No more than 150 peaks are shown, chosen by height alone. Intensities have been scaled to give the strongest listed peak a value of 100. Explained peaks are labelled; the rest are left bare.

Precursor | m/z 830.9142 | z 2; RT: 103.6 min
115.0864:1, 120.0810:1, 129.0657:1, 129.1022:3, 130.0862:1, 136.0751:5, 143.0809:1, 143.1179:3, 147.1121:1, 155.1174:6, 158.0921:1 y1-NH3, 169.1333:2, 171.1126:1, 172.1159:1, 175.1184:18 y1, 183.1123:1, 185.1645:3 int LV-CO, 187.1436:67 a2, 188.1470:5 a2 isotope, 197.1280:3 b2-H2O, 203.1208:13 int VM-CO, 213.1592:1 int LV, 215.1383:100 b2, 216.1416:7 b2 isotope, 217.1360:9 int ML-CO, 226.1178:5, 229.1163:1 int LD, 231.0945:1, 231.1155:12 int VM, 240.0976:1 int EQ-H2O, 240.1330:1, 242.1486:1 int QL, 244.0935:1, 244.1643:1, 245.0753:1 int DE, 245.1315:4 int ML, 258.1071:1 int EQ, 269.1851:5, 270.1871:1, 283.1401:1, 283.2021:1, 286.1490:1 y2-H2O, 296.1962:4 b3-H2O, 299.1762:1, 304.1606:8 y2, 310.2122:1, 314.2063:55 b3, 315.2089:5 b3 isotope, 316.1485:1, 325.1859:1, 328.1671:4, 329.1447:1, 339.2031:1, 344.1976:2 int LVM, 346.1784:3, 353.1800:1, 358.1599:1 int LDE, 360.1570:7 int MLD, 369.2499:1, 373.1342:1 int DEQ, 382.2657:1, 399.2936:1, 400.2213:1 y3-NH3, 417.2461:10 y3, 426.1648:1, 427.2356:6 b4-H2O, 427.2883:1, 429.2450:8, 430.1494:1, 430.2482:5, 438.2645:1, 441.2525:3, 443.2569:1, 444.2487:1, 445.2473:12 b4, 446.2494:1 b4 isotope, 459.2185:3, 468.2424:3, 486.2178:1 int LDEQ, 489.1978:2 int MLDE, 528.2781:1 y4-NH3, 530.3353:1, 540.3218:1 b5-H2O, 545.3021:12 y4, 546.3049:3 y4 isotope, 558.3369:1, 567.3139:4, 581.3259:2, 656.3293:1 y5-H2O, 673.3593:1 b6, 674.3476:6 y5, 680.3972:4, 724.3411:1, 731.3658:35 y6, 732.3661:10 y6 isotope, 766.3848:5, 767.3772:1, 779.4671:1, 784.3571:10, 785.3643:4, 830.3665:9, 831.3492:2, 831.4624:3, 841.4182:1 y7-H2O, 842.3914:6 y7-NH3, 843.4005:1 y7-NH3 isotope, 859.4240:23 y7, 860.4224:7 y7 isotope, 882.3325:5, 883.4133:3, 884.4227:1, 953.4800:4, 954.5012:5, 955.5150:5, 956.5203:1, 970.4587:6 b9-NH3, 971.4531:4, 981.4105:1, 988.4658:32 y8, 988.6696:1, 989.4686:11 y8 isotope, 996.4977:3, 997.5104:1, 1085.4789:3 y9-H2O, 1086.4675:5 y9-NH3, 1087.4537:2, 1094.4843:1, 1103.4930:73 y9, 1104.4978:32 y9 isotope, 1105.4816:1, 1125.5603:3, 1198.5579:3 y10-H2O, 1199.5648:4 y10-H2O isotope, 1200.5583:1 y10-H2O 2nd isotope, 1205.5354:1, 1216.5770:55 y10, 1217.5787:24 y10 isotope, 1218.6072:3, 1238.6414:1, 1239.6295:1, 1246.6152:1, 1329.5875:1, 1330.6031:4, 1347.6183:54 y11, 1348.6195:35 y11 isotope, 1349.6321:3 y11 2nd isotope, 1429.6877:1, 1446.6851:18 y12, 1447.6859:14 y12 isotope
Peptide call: TLVMLDEQGEQLER (very strong)
Modified residues: none
Monoisotopic mass: 1659.8138 Da
Precursor mass error: +0.0 ppm
Share of listed intensity explained: 81%
Order taken from the database: T1-L2

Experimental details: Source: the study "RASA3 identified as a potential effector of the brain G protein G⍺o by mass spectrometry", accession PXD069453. The sample under study is from Mus musculus. enzyme=trypsin. The experiment used Q Exactive Plus as its mass spectrometer.